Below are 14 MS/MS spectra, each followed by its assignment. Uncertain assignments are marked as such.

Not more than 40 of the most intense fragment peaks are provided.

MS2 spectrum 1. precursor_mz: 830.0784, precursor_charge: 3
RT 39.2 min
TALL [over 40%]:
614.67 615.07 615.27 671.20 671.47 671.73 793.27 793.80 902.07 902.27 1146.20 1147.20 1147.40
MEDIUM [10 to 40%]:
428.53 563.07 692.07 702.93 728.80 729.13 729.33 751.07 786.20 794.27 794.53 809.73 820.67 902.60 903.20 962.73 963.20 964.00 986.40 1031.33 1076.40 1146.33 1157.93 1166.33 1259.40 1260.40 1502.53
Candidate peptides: {"[TMTpro]-HESGASIK[Glutaryl]IDEPLEGSEDR picked at isotope +1": 0.40}
Fragment annotation:
- y(5)+, 563.07
- b(8)++, 614.67
- b(9)++, 671.73
- y(6)+, 692.07
- b(10)++, 728.80
- y(12)++, 751.07
- b(5)+, 786.20
- b(11)++, 793.27
- y(8)+, 902.27
- b(14)++, 963.20
- b(7)+, 986.40
- y(9)+, 1031.33
- y(10)+, 1146.20
- y(11)+, 1259.40

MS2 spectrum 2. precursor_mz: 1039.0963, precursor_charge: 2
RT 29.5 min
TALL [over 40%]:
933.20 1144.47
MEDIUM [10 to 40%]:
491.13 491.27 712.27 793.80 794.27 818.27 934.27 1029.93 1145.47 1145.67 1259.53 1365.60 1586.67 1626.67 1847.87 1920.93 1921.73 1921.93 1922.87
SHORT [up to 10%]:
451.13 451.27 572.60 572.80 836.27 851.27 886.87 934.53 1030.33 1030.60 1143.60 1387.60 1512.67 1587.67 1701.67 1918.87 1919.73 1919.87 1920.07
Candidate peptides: {"[TMTpro]-ADAQQN[Deamidated]K[TMTpro]FNK[TMTpro]": 0.99}
Molecular formula: C73[13C]21H152N18[15N]6O27
Share of listed intensity explained: 61%
Bonds covered: 8 of 9
Residues whose order the peaks leave open: A3-Q4
Fragment annotation:
- y(1)+, 451.27
- b(2)+, 491.13
- y(3)+, 712.27
- y(8)++, 793.80
- b(5)+, 818.27
- y(9)++, 851.27
- b(6)+, 933.20
- b(6)+ isotope, 934.27
- parent-H2O++, 1029.93
- y(4)+, 1144.47
- y(4)+ isotope, 1145.47
- y(5)+, 1259.53
- b(7)+, 1365.60
- y(6)+, 1387.60
- b(8)+, 1512.67
- y(8)+, 1586.67
- y(8)+ isotope, 1587.67
- b(9)+, 1626.67
- y(9)+, 1701.67

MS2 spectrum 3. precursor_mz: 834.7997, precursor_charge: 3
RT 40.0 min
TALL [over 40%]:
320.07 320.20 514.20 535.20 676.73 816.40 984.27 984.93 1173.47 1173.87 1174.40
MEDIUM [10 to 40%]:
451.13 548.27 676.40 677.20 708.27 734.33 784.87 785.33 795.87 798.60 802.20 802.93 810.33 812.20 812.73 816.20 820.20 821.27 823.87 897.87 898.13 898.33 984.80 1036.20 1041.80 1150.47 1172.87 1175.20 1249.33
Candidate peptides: {"[TMTpro]-DDPSQSTN[Deamidated]VLGEAK[TMTpro]K[TMTpro]": 0.95}
Molecular formula: C89[13C]21H183N21[15N]6O37
Share of listed intensity explained: 32%
Bonds covered: 8 of 14
Residues whose order the peaks leave open: P3-S6, L10-A13
Fragment annotation:
- y(1)+, 451.13
- b(2)+, 535.20
- y(7)++, 676.73
- y(8)++, 734.33
- y(9)++, 784.87
- b(13)++, 810.33
- y(13)++, 984.27
- y(14)++, 1041.80
- b(8)+, 1150.47
- b(9)+, 1249.33

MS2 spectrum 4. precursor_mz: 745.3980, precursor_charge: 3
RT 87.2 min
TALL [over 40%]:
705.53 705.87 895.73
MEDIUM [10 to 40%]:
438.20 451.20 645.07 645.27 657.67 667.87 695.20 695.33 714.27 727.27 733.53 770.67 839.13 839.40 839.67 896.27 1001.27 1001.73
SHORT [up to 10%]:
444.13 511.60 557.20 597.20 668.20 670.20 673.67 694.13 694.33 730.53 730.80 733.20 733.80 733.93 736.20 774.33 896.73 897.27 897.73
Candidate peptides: {"[TMTpro]-EQQNAFYEILHLPNLT": 0.80}
Fragment annotation:
- y(4)+, 444.13
- y(5)+, 557.20
- y(6)+, 694.33
- b(9)-H2O++, 705.53
- b(9)++, 714.27
- b(11)++, 839.40
- b(12)++, 895.73
- b(14)++, 1001.27

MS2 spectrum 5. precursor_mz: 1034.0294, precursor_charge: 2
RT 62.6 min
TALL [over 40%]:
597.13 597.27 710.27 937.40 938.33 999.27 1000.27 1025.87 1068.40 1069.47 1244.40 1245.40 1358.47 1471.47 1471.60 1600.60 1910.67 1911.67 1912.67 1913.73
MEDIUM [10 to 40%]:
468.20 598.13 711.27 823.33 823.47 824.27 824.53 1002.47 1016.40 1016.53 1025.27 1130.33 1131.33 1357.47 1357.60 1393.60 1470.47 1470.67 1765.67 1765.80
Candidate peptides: {"[TMTpro]-YEILNMPNLNEEQR": 0.90}
Molecular formula: C83[13C]7H144N22[15N]2O29S
Share of listed intensity explained: 43%
Bonds covered: 6 of 13
Residues whose order the peaks leave open: P7-R14
Fragment annotation:
- b(1)+, 468.20
- b(2)+, 597.13
- b(3)+, 710.27
- b(3)+ isotope, 711.27
- b(4)+, 823.33
- b(5)+, 937.40
- y(8)+, 999.27
- y(8)+ isotope, 1000.27
- parent-NH3++, 1025.87
- b(6)+, 1068.40
- y(9)+, 1130.33
- y(9)+ isotope, 1131.33
- y(10)+, 1244.40
- y(11)+, 1357.47
- y(12)+, 1470.67

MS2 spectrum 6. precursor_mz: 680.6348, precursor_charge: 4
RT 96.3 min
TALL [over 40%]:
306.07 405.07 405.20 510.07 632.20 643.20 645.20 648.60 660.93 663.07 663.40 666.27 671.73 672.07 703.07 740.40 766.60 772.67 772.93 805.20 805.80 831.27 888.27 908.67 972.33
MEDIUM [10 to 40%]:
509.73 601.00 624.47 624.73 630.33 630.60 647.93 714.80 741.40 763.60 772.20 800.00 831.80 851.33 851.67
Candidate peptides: {"[TMTpro]-NMLLQNPQLAYALLQAQVVMR picked at isotope +1": 0.90}
Molecular formula: C115[13C]7H205N31[15N]2O32S2
Share of listed intensity explained: 27%
Bonds covered: 10 of 20
Residues whose order the peaks leave open: N1-L4, Q5-N6, P7-A10, Y11-A12, Q17-V18, M20-R21
Fragment annotation:
- y(2)+, 306.07
- y(3)+, 405.20
- y(5)+, 632.20
- y(6)+, 703.07
- b(10)++, 714.80
- y(7)+, 831.27
- b(12)++, 831.80
- y(15)++, 851.33
- b(13)++, 888.27
- y(17)++, 972.33

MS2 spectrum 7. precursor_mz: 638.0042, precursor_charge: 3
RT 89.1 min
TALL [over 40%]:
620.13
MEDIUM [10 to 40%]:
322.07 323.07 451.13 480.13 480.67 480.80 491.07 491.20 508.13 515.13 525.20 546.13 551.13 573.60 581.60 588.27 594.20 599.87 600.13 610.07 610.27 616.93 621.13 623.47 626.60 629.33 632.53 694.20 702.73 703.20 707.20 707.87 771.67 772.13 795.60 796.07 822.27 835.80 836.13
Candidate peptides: {"[TMTpro]-ELLDLAMQN[Deamidated]AWFR": 0.30, "[TMTpro]-ELLDLAMQ[Deamidated]NAWFR": 0.05}
Fragment annotation for the leading candidate:
- y(2)+, 322.07
- b(6)++, 480.13
- y(3)-NH3+, 491.20
- y(3)+, 508.13
- b(7)++, 546.13
- b(8)++, 610.07
- y(5)+, 694.20
- b(10)++, 703.20
- b(11)++, 796.07
- y(6)+, 822.27

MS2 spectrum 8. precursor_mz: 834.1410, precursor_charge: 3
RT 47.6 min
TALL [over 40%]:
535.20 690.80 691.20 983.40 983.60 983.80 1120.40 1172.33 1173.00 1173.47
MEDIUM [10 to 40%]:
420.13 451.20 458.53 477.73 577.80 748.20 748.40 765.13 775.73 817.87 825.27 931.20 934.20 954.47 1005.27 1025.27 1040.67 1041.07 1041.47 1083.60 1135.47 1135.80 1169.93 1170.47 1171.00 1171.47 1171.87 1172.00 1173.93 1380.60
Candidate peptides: {"[TMTpro]-DDPSQSAN[Deamidated]LLAEAK[TMTpro]K[TMTpro]": 0.98}
Molecular formula: C90[13C]21H185N21[15N]6O36
Share of listed intensity explained: 43%
Bonds covered: 9 of 14
Residues whose order the peaks leave open: P3-S6, A13-K14
Fragment annotation:
- b(1)+, 420.13
- y(1)+, 451.20
- y(3)++, 477.73
- b(2)+, 535.20
- y(5)++, 577.80
- y(7)++, 690.80
- y(8)++, 748.20
- b(6)+, 934.20
- y(3)+, 954.47
- y(13)++, 983.40
- b(7)+, 1005.27
- b(14)++, 1025.27
- y(14)++, 1041.47
- y(4)+, 1083.60
- b(8)+, 1120.40

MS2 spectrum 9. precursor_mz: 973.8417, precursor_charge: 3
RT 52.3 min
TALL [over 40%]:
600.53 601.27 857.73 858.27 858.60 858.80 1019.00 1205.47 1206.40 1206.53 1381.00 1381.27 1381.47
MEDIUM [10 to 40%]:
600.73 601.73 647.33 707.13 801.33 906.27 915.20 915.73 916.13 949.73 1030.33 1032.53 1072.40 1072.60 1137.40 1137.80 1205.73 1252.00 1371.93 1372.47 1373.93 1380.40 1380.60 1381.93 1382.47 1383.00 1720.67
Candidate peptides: {"[TMTpro]-IGGDAATTVN[Deamidated]NSTPDFGFGGQK[TMTpro]R": 0.55, "[TMTpro]-IGGDAATTVNNSTPDFGFGGQ[Deamidated]K[TMTpro]R": 0.10, "[TMTpro]-IGGDAATTVNN[Deamidated]STPDFGFGGQK[TMTpro]R": 0.05}
Fragment annotation for the leading candidate:
- b(4)+, 647.33
- y(10)++, 707.13
- y(12)++, 801.33
- y(13)++, 858.27
- y(14)++, 915.20
- b(9)-H2O+, 1072.40
- y(19)++, 1137.40
- b(10)+, 1205.47
- y(22)++, 1252.00

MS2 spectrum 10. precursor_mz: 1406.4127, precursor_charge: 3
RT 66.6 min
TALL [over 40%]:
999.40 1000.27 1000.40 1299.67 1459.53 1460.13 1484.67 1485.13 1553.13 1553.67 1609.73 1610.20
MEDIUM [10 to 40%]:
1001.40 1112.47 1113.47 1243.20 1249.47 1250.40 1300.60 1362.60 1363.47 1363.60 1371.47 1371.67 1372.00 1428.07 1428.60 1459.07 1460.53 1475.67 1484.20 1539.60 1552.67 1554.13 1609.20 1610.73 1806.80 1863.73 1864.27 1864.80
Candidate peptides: {"[TMTpro]-ADNK[TMTpro]FN[Deamidated]K[TMTpro]EQQNAFYEILHLPNLNEEQR picked at isotope +1": 0.35, "[TMTpro]-ADN[Deamidated]K[TMTpro]FN[Deamidated]K[TMTpro]EQQNAFYEILHLPNLNEEQR": 0.15, "[TMTpro]-ADNK[TMTpro]FN[Deamidated]K[TMTpro]EQQ[Deamidated]NAFYEILHLPNLNEEQR": 0.10, "[TMTpro]-ADNK[TMTpro]FN[Deamidated]K[TMTpro]EQ[Deamidated]QNAFYEILHLPNLNEEQR": 0.10}
Fragment annotation for the leading candidate:
- y(8)+, 999.40
- y(8)+ isotope, 1000.27
- y(9)+, 1112.47
- y(20)++, 1243.20
- y(10)+, 1249.47
- y(10)+ isotope, 1250.40
- b(6)+, 1299.67
- b(6)+ isotope, 1300.60
- y(11)+, 1362.60
- b(15)++, 1371.47
- b(16)++, 1428.07
- y(21)++, 1459.53
- y(12)+, 1475.67
- b(17)++, 1484.67
- b(18)++, 1553.13
- b(19)++, 1609.73
- y(24)++, 1806.80
- y(25)++, 1863.73

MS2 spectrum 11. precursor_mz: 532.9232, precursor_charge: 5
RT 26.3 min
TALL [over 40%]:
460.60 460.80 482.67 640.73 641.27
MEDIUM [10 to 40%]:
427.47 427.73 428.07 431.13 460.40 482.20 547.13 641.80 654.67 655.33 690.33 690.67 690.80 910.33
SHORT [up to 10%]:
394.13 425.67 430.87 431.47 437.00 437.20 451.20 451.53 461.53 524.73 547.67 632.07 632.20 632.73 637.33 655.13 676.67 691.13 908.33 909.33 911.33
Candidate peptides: {"[TMTpro]-K[TMTpro]LNESQAPK[TMTpro]ADNK[TMTpro] picked at isotope +1": 0.95}
Molecular formula: C92[13C]28H203N23[15N]8O34
Share of listed intensity explained: 34%
Bonds covered: 5 of 12
Residues whose order the peaks leave open: K1-N3, S5-Q6, P8-N12
Fragment annotation:
- y(6)+++, 427.73
- y(1)+, 451.20
- b(3)++, 482.67
- b(4)++, 547.67
- y(6)-H2O++, 632.07
- y(6)++, 641.27
- b(6)++, 655.13
- y(7)++, 676.67
- b(7)++, 690.33

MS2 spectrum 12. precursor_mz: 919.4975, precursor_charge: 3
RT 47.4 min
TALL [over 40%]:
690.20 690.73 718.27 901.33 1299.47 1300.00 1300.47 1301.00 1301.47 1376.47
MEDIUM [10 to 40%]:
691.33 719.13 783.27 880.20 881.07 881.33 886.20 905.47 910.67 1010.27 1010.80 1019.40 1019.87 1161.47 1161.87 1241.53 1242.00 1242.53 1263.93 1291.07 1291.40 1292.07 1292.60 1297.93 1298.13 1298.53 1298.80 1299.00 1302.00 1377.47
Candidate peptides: {"[TMTpro]-EIENQK[Glutaryl]TDAASK[TMTpro]PFAEVR picked at isotope +1": 0.40}
Fragment annotation:
- y(10)++, 690.20
- y(6)+, 718.27
- y(6)+ isotope, 719.13
- y(13)-H2O++, 910.67
- b(12)++, 1019.87
- y(17)++, 1161.87
- b(16)++, 1241.53
- b(17)++, 1291.07
- b(8)+, 1376.47
- b(8)+ isotope, 1377.47

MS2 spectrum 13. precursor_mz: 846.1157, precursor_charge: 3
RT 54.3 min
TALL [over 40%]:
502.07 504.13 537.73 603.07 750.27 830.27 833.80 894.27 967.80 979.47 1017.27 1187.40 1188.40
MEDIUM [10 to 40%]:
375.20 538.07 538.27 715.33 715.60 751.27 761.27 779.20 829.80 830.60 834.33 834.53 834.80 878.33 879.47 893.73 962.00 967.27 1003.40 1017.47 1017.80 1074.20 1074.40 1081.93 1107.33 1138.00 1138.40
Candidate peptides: {"[TMTpro]-GGENVK[Glutaryl]AINQQTGAFVEISR": 0.90}
Molecular formula: C103[13C]7H179N29[15N]2O37
Share of listed intensity explained: 62%
Bonds covered: 12 of 19
Residues whose order the peaks leave open: G1-V5, N9-Q10, G13-A14, S19-R20
Fragment annotation:
- y(3)+, 375.20
- b(6)++, 502.07
- y(4)+, 504.13
- b(7)++, 537.73
- b(10)++, 715.33
- y(6)+, 750.27
- b(5)+, 761.27
- b(11)++, 779.20
- b(12)++, 830.27
- y(8)+, 878.33
- y(8)+ isotope, 879.47
- b(14)++, 894.27
- b(15)++, 967.80
- y(9)+, 979.47
- b(6)+, 1003.40
- b(16)++, 1017.27
- b(7)+, 1074.40
- b(17)++, 1081.93
- y(10)+, 1107.33
- b(18)++, 1138.40
- b(8)+, 1187.40
- b(8)+ isotope, 1188.40

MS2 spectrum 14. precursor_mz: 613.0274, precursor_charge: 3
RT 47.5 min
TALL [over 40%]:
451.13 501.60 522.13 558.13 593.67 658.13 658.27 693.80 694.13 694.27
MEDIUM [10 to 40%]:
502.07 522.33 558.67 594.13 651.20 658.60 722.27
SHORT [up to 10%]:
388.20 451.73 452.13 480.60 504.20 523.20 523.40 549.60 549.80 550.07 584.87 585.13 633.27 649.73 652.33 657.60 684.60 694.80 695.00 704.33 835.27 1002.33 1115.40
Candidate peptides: {"[TMTpro]-PSQSANLLAEAK[TMTpro]": 0.99}
Molecular formula: C68[13C]14H139N17[15N]4O25
Share of listed intensity explained: 62%
Bonds covered: 5 of 11
Residues whose order the peaks leave open: P1-L7
Fragment annotation:
- y(1)+, 451.13
- b(7)++, 501.60
- y(2)-H2O+, 504.20
- y(2)+, 522.13
- b(8)++, 558.13
- b(9)++, 593.67
- y(3)-H2O+, 633.27
- y(3)+, 651.20
- y(3)+ isotope, 652.33
- b(10)++, 658.27
- b(11)++, 693.80
- y(4)+, 722.27
- y(5)+, 835.27
- b(7)+, 1002.33
- b(8)+, 1115.40

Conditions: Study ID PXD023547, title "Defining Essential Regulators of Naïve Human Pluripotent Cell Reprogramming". Sample origin: Homo sapiens. Sample details: material: pluripotent stem cell chromatin; extract: anti-PCGF3+5 chromatin immunoprecipitation (RIME). Digest: trypsin. Acquisition: CID on Orbitrap Fusion Lumos. Low-resolution MS/MS; allow 0.5 m/z on fragment masses.